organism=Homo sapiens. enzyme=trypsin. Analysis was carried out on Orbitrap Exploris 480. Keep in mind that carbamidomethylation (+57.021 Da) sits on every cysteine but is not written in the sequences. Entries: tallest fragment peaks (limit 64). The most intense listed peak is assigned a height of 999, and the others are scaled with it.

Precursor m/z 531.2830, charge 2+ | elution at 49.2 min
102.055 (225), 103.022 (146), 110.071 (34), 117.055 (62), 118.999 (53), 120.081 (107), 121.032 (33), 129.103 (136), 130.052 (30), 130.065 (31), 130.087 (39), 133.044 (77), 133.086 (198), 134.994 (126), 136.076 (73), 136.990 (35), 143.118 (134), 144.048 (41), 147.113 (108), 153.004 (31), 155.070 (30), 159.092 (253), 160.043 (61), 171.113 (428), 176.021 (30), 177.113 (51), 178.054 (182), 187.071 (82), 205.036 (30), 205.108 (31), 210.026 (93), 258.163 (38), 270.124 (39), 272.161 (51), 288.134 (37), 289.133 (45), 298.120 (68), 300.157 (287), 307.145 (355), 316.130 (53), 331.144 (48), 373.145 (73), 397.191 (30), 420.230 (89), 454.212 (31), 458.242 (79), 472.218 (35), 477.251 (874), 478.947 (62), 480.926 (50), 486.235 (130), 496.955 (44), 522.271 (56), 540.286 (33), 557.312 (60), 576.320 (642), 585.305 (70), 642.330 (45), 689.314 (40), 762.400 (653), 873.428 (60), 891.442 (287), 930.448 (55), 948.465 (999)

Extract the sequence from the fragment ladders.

From precursor m/z 531.2830 and charge 2+, the neutral mass comes to 1060.551 Da.

y ladder as read from the C-terminus, with water plus a proton (19.018) as the base:
y1 147.113: +128.095 = K
y2 307.145: +160.032 = C(+57.02)
y3 420.230: +113.085 = L/I
y4 477.251: +57.021 = G
y5 576.320: +99.069 = V
y6 762.400: +186.080 = W
y7 891.442: +129.042 = E
y8 948.465: +57.023 = G
Subtracting the last y ion from MH+: 113.09 = L/I

b ladder (N-terminus first), start = proton (1.007):
b2 171.113: +170.106 = possibly A + V, or G + L/I (order not shown)
b3 300.157: +129.044 = E
b4 486.235: +186.078 = W
b5 585.305: +99.070 = V
b6 642.330: +57.025 = G
Final b -> MH+ less water: 401.22 = an open gap

The matched peptide reads LGEWVGLCK and has a calculated mass of 1060.538 Da. The ladders do not distinguish L from I.

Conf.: 99%
Explained peaks: imm E = 102.06, y1-H2O = 129.10, y1-NH3 = 130.09, imm C(cam) = 133.04, a2 = 143.12, y1 = 147.11, imm W = 159.09, b2 = 171.11, internal GE = 187.07, a3 = 272.16, internal EW-CO = 288.13, y2-H2O = 289.13, internal EW-H2O = 298.12, b3 = 300.16, y2 = 307.15, internal EW = 316.13, internal GLC = 331.14, y3 = 420.23, a4 = 458.24, internal GEWV = 472.22, y4 = 477.25, b4 = 486.24, precursor-H2O^2 = 522.27, a5 = 557.31, y5 = 576.32, b5 = 585.31, b6 = 642.33, y6 = 762.40, y7-H2O = 873.43, y7 = 891.44, y8-H2O = 930.45, y8 = 948.47